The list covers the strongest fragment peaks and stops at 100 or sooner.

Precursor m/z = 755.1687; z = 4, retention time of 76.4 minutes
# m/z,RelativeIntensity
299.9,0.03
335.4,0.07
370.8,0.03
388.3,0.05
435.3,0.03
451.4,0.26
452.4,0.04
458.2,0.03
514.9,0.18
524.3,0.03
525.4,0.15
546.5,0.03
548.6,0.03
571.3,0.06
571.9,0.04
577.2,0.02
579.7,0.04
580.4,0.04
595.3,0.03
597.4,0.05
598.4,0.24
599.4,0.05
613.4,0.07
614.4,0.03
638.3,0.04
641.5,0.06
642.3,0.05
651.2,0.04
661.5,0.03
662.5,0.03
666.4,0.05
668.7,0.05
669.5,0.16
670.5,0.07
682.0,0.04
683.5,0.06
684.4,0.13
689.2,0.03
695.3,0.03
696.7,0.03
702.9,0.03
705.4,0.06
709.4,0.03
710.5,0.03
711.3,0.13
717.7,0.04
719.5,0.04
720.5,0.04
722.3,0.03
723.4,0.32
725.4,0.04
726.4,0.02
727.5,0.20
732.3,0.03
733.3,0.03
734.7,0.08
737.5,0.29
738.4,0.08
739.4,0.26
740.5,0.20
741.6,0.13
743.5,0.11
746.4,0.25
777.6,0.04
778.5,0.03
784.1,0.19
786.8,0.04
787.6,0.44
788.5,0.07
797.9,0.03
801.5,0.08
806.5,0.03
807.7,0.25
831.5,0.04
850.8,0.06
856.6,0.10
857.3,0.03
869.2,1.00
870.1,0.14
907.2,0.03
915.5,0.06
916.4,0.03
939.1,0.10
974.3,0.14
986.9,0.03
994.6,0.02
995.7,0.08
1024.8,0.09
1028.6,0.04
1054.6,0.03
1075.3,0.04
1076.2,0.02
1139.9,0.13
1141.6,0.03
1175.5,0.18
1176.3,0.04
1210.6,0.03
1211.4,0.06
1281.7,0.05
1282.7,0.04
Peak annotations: y1 = 451.4, y2 = 598.4, y3 = 669.5, y4 = 740.5, y9 = 1281.7, y9²⁺ = 641.5, y11²⁺ = 939.1, y12²⁺ = 995.7, b3 = 638.3, b4 = 801.5, b5 = 915.5, b6 = 1028.6, b6²⁺ = 514.9, b7 = 1141.6, b8²⁺ = 787.6, b9²⁺ = 869.2, b11²⁺ = 974.3, b12²⁺ = 1024.8, b14²⁺ = 1139.9, b15²⁺ = 1175.5, y2-H2O = 580.4, y2+i = 599.4, y3+i = 670.5, y4+i = 741.6, b5+i = 916.4, y9+i = 1282.7
Ranking: {"[TMTpro]-M[Oxidation]DAYNIIK[TMTpro]YPLTTEAAM[Oxidation]K[TMTpro]": 0.99}
PTMs: a TMTpro tag on the N-terminus, oxidation on M1, a TMTpro tag on K8, oxidation on M17 and a TMTpro tag on K18; Chemical formula: C117[13C]21H224N24[15N]6O39S2; Calculated monoisotopic mass: 3016.6435 Da; Mass error: +0.7 ppm; Intensity explained: 44%; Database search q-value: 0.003; From protein: IP17216p (RpL23a, A1A6X4); Position in protein: 184-201; Protein's organism: Drosophila melanogaster; Precursor neutral mass: 3016.646 Da; Stretches of unproven order: M1-A3, P10-L11, T13-E14

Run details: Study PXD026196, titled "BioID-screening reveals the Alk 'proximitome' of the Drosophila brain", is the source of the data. Sample from Drosophila melanogaster. Sample conditions: material: larval brain; extract: streptavidin pull-down of biotinylated proteins. Digest: trypsin. Fragmentation by CID; spectra measured on Orbitrap Fusion Lumos. Fragments were measured at unit resolution, so match them within 0.5 m/z.